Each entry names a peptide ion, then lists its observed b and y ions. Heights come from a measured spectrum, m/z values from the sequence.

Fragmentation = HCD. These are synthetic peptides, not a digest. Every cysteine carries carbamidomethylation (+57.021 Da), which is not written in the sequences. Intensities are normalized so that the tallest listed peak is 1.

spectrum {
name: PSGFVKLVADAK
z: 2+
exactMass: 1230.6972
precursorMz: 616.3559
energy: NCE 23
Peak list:
m/z 147.113 intensité 0.003 y_1
m/z 185.092 intensité 0.001 b_2
m/z 218.150 intensité 0.023 y_2
m/z 242.114 intensité 0.001 b_3
m/z 333.177 intensité 0.001 y_3
m/z 389.182 intensité 0.003 b_4
m/z 404.214 intensité 0.002 y_4
m/z 488.250 intensité 0.004 b_5
m/z 495.803 intensité 0.001 y_9(2+)
m/z 503.282 intensité 0.001 y_5
m/z 507.785 intensité 0.001 b_10(2+)
m/z 524.313 intensité 0.005 y_10(2+)
m/z 543.303 intensité 0.001 b_11(2+)
m/z 567.830 intensité 0.005 y_11(2+)
m/z 616.345 intensité 1.000 b_6
m/z 616.366 intensité 1.000 y_6
m/z 729.429 intensité 0.001 b_7
m/z 744.461 intensité 0.003 y_7
m/z 828.498 intensité 0.002 b_8
m/z 843.530 intensité 0.002 y_8
m/z 899.535 intensité 0.001 b_9
m/z 990.598 intensité 0.001 y_9
m/z 1014.562 intensité 0.014 b_10
m/z 1047.620 intensité 0.001 y_10
m/z 1085.599 intensité 0.002 b_11
m/z 1134.652 intensité 0.001 y_11
}

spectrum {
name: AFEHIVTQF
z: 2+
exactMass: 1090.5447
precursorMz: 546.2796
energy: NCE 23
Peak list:
m/z 166.086 intensité 0.855 y_1
m/z 219.113 intensité 0.059 b_2
m/z 294.145 intensité 0.208 y_2
m/z 349.187 intensité 0.037 b_6(2+)
m/z 395.193 intensité 0.261 y_3
m/z 399.711 intensité 0.117 b_7(2+)
m/z 463.740 intensité 0.330 b_8(2+)
m/z 485.214 intensité 0.051 b_4
m/z 494.261 intensité 0.026 y_4
m/z 510.761 intensité 0.011 y_8(2+)
m/z 598.298 intensité 0.249 b_5
m/z 697.367 intensité 1.000 b_6
m/z 798.414 intensité 0.468 b_7
m/z 873.446 intensité 0.050 y_7
m/z 926.473 intensité 0.691 b_8
}

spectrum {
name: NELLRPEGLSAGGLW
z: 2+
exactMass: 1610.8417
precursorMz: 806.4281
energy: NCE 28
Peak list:
m/z 205.097 intensité 1.000 y_1
m/z 244.093 intensité 0.423 b_2
m/z 318.181 intensité 0.397 y_2
m/z 357.177 intensité 0.419 b_3
m/z 375.203 intensité 0.042 y_3
m/z 432.224 intensité 0.068 y_4
m/z 470.261 intensité 0.057 b_4
m/z 503.261 intensité 0.048 y_5
m/z 511.785 intensité 0.095 b_9(2+)
m/z 555.301 intensité 0.153 b_10(2+)
m/z 590.293 intensité 0.073 y_6
m/z 590.820 intensité 0.088 b_11(2+)
m/z 619.330 intensité 0.231 b_12(2+)
m/z 626.362 intensité 0.653 b_5
m/z 647.841 intensité 0.486 b_13(2+)
m/z 704.383 intensité 0.092 b_14(2+)
m/z 723.415 intensité 0.020 b_6
m/z 760.399 intensité 0.027 y_8
m/z 852.457 intensité 0.180 b_7
m/z 909.479 intensité 0.104 b_8
m/z 986.494 intensité 0.185 y_10
m/z 1022.563 intensité 0.398 b_9
m/z 1109.595 intensité 0.274 b_10
m/z 1142.595 intensité 0.222 y_11
m/z 1180.632 intensité 0.353 b_11
m/z 1237.654 intensité 0.226 b_12
m/z 1255.679 intensité 0.171 y_12
m/z 1294.675 intensité 0.967 b_13
m/z 1368.763 intensité 0.106 y_13
m/z 1407.759 intensité 0.484 b_14
}

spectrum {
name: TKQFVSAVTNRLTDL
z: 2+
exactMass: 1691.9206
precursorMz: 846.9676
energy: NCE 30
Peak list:
m/z 230.150 intensité 0.629 b_2
m/z 247.129 intensité 0.035 y_2
m/z 358.208 intensité 0.592 b_3
m/z 505.277 intensité 0.259 b_4
m/z 604.345 intensité 0.266 b_5
m/z 616.841 intensité 0.018 b_11(2+)
m/z 617.362 intensité 0.046 y_5
m/z 673.383 intensité 0.048 b_12(2+)
m/z 691.377 intensité 0.063 b_6
m/z 723.907 intensité 0.149 b_13(2+)
m/z 731.405 intensité 0.098 y_6
m/z 732.396 intensité 0.050 y_13(2+)
m/z 762.414 intensité 0.066 b_7
m/z 781.420 intensité 0.122 b_14(2+)
m/z 796.444 intensité 0.087 y_14(2+)
m/z 832.452 intensité 0.343 y_7
m/z 861.483 intensité 0.070 b_8
m/z 931.521 intensité 0.284 y_8
m/z 1002.558 intensité 0.279 y_9
m/z 1076.573 intensité 0.020 b_10
m/z 1089.590 intensité 1.000 y_10
m/z 1188.658 intensité 0.513 y_11
m/z 1335.727 intensité 0.489 y_12
m/z 1463.785 intensité 0.281 y_13
}

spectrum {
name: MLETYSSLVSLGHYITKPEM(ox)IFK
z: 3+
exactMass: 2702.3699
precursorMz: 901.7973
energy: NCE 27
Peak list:
m/z 147.113 intensité 0.056 y_1
m/z 245.132 intensité 0.658 b_2
m/z 374.174 intensité 0.363 b_3
m/z 475.222 intensité 0.224 b_4
m/z 711.876 intensité 0.050 y_11(2+)
m/z 740.387 intensité 0.221 y_12(2+)
m/z 780.396 intensité 0.220 y_6
m/z 796.929 intensité 0.067 y_13(2+)
m/z 889.979 intensité 0.392 y_15(2+)
m/z 946.521 intensité 0.220 y_16(2+)
m/z 990.037 intensité 0.282 y_17(2+)
m/z 1009.539 intensité 0.073 y_8
m/z 1033.553 intensité 1.000 y_18(2+)
m/z 1115.085 intensité 0.593 y_19(2+)
m/z 1122.623 intensité 0.062 y_9
m/z 1165.609 intensité 0.665 y_20(2+)
m/z 1230.130 intensité 0.940 y_21(2+)
m/z 1285.686 intensité 0.057 y_10
m/z 1286.672 intensité 0.230 y_22(2+)
}

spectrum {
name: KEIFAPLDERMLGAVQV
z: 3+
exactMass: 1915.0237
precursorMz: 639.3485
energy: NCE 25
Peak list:
m/z 118.086 intensité 0.214 y_1
m/z 246.145 intensité 0.210 y_2
m/z 343.697 intensité 0.021 b_6(2+)
m/z 345.213 intensité 0.032 y_3
m/z 589.334 intensité 0.077 b_5
m/z 600.325 intensité 0.050 b_10(2+)
m/z 665.845 intensité 0.023 b_11(2+)
m/z 722.387 intensité 0.144 b_12(2+)
m/z 750.898 intensité 0.184 b_13(2+)
m/z 786.416 intensité 0.994 b_14(2+)
m/z 835.950 intensité 1.000 b_15(2+)
m/z 899.980 intensité 0.362 b_16(2+)
m/z 914.498 intensité 0.030 b_8
}

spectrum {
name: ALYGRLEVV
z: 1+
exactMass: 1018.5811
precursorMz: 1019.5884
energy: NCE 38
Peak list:
m/z 185.128 intensité 0.562 b_2
m/z 348.192 intensité 0.288 b_3
m/z 561.314 intensité 1.000 b_5
m/z 803.441 intensité 0.756 b_7
}

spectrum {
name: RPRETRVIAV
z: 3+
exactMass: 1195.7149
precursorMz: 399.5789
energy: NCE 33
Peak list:
m/z 118.086 intensité 0.728 y_1
m/z 189.123 intensité 0.425 y_2
m/z 205.635 intensité 0.202 b_3(2+)
m/z 254.161 intensité 0.127 b_2
m/z 320.680 intensité 0.071 b_5(2+)
m/z 394.237 intensité 0.169 y_7(2+)
m/z 398.730 intensité 0.198 b_6(2+)
m/z 448.265 intensité 0.165 b_7(2+)
m/z 472.288 intensité 0.076 y_8(2+)
m/z 504.807 intensité 0.133 b_8(2+)
m/z 520.814 intensité 1.000 y_9(2+)
m/z 540.325 intensité 0.088 b_9(2+)
m/z 658.425 intensité 0.175 y_6
m/z 787.467 intensité 0.181 y_7
}